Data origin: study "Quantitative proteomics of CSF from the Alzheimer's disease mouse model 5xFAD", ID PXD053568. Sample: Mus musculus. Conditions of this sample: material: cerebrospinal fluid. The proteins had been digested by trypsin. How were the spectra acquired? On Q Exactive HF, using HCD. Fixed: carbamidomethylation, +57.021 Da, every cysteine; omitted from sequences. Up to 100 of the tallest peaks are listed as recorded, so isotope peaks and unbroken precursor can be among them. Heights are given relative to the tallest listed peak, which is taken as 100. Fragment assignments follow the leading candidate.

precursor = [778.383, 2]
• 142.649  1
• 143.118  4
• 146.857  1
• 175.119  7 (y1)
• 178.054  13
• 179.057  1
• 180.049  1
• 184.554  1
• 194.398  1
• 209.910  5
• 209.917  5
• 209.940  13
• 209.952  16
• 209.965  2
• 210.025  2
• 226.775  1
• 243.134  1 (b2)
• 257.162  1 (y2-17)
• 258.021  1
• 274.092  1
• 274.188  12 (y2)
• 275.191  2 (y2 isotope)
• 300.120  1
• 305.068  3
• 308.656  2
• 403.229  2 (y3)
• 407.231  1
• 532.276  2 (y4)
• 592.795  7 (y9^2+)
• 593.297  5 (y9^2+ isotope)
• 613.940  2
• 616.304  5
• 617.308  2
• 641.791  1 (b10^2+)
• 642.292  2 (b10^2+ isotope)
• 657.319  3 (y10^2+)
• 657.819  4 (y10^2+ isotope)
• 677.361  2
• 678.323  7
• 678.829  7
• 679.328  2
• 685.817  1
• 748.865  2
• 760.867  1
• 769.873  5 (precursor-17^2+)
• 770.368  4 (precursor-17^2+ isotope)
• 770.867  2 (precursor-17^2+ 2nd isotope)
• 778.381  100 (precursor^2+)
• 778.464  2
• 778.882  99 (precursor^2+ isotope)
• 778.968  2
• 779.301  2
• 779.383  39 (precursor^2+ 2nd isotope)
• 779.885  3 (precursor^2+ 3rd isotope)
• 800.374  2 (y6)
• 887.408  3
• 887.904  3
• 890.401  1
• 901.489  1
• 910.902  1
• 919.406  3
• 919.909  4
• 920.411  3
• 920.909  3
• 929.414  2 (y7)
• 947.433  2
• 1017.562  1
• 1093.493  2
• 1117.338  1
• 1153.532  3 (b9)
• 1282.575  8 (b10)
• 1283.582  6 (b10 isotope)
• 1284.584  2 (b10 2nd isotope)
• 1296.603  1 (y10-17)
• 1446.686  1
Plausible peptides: {"LEEVREHMEEVR": "confident"}
Modified residues: none | Matched intensity: 69% | Backbone bonds with an ion: 8 of 11 | Protein's organism: Mus musculus